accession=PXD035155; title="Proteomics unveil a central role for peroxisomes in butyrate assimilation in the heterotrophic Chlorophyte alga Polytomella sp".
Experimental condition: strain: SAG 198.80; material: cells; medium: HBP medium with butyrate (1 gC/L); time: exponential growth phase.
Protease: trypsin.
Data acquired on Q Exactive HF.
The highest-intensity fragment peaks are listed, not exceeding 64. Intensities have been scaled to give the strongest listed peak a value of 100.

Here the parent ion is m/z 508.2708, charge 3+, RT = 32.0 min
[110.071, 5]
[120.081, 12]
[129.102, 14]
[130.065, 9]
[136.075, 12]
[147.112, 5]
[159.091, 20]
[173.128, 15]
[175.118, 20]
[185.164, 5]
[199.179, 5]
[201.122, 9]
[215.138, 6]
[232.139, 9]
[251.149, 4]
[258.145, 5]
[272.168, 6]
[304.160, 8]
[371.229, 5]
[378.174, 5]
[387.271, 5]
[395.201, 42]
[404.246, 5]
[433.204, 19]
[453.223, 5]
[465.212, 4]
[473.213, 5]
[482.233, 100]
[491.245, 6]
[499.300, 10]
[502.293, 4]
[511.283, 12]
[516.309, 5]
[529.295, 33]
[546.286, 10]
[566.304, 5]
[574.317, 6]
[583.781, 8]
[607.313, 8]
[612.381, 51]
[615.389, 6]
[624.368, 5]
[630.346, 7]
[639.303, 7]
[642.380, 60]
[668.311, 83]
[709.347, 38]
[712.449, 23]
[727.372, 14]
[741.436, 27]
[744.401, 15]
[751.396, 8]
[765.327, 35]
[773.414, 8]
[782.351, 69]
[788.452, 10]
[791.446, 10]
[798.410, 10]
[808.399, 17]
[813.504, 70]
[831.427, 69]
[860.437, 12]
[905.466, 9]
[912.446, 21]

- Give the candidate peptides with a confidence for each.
  TGLKEIVNWSYGR, 0.99

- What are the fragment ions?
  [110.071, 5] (?)
[120.081, 12] (?)
[129.102, 14] (?)
[130.065, 9] (?)
[136.075, 12] (Imm-Y)
[147.112, 5] (?)
[159.091, 20] (Imm-W)
[173.128, 15] (?)
[175.118, 20] (y(1))
[185.164, 5] (?)
[199.179, 5] (?)
[201.122, 9] (?)
[215.138, 6] (?)
[232.139, 9] (y(2))
[251.149, 4] (?)
[258.145, 5] (internal KE)
[272.168, 6] (?)
[304.160, 8] (?)
[371.229, 5] (b(7)++)
[378.174, 5] (y(3)-NH3)
[387.271, 5] (?)
[395.201, 42] (y(3))
[404.246, 5] (?)
[433.204, 19] (?)
[453.223, 5] (?)
[465.212, 4] (y(4)-NH3)
[473.213, 5] (?)
[482.233, 100] (y(4))
[491.245, 6] (?)
[499.300, 10] (?)
[502.293, 4] (?)
[511.283, 12] (b(5)-H2O)
[516.309, 5] (?)
[529.295, 33] (b(5))
[546.286, 10] (?)
[566.304, 5] (?)
[574.317, 6] (?)
[583.781, 8] (?)
[607.313, 8] (?)
[612.381, 51] (?)
[615.389, 6] (?)
[624.368, 5] (b(6)-H2O)
[630.346, 7] (?)
[639.303, 7] (?)
[642.380, 60] (b(6))
[668.311, 83] (y(5))
[709.347, 38] (?)
[712.449, 23] (?)
[727.372, 14] (?)
[741.436, 27] (?)
[744.401, 15] (?)
[751.396, 8] (?)
[765.327, 35] (y(6)-NH3)
[773.414, 8] (?)
[782.351, 69] (y(6))
[788.452, 10] (?)
[791.446, 10] (?)
[798.410, 10] (?)
[808.399, 17] (?)
[813.504, 70] (?)
[831.427, 69] (?)
[860.437, 12] (?)
[905.466, 9] (?)
[912.446, 21] (?)

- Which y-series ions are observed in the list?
  y1, y2, y3, y4, y5 and y6.

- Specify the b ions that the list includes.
  b5, b6 and b7.

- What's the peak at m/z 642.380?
  The ion b(6) accounts for m/z 642.380: the first 6 residues (TGLKEI), charge 1+.